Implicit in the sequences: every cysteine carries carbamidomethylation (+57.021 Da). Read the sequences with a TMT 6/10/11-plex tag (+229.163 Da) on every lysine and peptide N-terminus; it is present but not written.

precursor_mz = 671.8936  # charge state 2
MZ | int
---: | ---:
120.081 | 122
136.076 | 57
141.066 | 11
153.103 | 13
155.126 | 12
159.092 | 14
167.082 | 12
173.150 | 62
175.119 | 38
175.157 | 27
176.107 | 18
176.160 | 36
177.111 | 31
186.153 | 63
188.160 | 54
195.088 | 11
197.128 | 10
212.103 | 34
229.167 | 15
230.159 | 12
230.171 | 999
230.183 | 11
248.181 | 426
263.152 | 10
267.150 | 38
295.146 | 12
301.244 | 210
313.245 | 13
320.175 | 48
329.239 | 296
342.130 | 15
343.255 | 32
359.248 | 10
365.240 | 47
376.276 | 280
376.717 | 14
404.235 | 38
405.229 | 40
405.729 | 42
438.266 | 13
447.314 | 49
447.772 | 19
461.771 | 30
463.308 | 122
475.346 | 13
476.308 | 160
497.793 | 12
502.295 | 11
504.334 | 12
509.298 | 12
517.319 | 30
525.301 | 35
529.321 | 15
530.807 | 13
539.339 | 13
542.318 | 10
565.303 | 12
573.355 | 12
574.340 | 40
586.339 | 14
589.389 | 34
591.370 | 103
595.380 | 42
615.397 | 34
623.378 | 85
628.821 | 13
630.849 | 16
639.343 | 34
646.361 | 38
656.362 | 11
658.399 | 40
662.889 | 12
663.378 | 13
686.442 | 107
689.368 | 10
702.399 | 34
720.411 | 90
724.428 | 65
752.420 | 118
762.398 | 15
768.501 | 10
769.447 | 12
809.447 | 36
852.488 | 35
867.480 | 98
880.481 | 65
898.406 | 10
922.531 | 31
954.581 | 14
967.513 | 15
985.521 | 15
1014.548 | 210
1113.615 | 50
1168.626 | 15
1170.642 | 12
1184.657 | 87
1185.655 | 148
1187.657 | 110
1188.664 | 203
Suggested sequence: VFFEQSK (0.99)
Formula: C58[13C]8H101N11[15N]2O16 | Monoisotopic mass: 1341.7698 Da | Explained intensity: 54% | Bonds covered: 6 of 6 | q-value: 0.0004 | Species: Homo sapiens | Measured neutral mass: 1341.773 Da | Residues the ladder does not order: none
Matched peaks:
  376.276 y1
  463.308 y2
  591.370 y3
  720.411 y4
  867.480 y5
  1014.548 y6
  329.239 b1
  476.308 b2
  623.378 b3
  752.420 b4
  880.481 b5
  967.513 b6
  359.248 y1-NH3
  573.355 y3-H2O
  574.340 y3-NH3
  702.399 y4-H2O
  301.244 a1
  595.380 a3
  724.428 a4
  852.488 a5
  662.889 parent-H2O++
  663.378 parent-NH3++
  120.081 immonium F
  230.171 intact tag

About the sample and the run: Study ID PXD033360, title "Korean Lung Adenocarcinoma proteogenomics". Species: Homo sapiens. Recorded for this sample: material: lung tissue; clinical group: never-smoker lung adenocarcinoma without EGFR or ALK alteration; extract: tryptic peptides, high-pH reversed-phase fraction, global proteome; fraction: 18. For digestion, trypsin was used. Instrument = Q Exactive; fragmentation = HCD.